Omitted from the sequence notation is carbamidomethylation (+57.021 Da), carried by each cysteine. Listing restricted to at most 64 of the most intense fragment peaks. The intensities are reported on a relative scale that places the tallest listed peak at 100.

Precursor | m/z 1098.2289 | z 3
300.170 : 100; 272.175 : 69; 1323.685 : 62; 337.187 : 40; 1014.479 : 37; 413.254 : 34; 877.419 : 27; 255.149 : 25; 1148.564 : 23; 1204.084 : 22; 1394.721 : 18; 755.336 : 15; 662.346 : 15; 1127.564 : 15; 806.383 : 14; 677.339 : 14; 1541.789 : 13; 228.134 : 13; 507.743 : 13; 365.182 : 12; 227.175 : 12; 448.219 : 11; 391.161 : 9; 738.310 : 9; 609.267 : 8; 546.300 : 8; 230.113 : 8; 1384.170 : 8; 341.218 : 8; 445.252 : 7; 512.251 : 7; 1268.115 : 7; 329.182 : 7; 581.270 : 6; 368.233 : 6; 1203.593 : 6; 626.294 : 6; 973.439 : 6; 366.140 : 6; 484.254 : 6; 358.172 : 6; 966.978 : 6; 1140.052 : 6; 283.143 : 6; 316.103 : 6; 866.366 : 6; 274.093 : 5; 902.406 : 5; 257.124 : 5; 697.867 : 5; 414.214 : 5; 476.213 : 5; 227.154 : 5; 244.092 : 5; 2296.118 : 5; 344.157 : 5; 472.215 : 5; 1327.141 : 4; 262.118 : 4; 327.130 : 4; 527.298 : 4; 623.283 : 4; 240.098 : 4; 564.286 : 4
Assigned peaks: 445.252 is y(4), 546.300 is y(5) +T, 677.339 is y(6) +M, 806.383 is y(7) +E, 877.419 is y(8) +A, 1014.479 is y(9) +H, 507.743 is y(9)²⁺, 1127.564 is y(10) +I, 564.286 is y(10)²⁺, 1323.685 is y(12) +PV, 662.346 is y(12)²⁺, 1394.721 is y(13) +A, 697.867 is y(13)²⁺, 1541.789 is y(14) +F, 2296.118 is y(21), 1148.564 is y(21)²⁺, 1327.141 is y(24)²⁺ +TQQ, 1384.170 is y(25)²⁺ +N, 300.170 is b(2) +WL, 413.254 is b(3) +I, 1140.052 is y(21)-NH3²⁺, 1203.593 is y(22)-H2O²⁺, 1204.084 is y(22)-NH3²⁺, 1268.115 is y(23)-NH3²⁺, 272.175 is a(2), 227.175 is internal-LI, 228.134 is internal-LN, 230.113 is internal-TQ, 244.092 is internal-NE, 257.124 is internal-QQ, 262.118 is internal-FN, 329.182 is internal-LNT, 341.218 is internal-ILN, 344.157 is internal-NTQ, 358.172 is internal-TQQ, 365.182 is internal-PD(-h2o)GI, 391.161 is internal-FNE, 472.215 is internal-NTQQ, 512.251 is internal-PD(-h2o)GIF, 626.294 is internal-PD(-h2o)GIFN
Plausible peptides:
  WLILNTQQPD(-h2o)GIFNEFAPVIHAEMTGNVR: more likely than not, 75%
  WLILNTQQPDGIFNE(-h2o)FAPVIHAEMTGNVR: less likely, 10%

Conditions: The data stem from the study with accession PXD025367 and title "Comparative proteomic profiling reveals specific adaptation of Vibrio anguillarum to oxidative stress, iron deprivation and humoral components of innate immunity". Sample details: organism: Vibrio anguillarum. Protease used: trypsin. MS2 spectra: HCD, acquired on Q Exactive.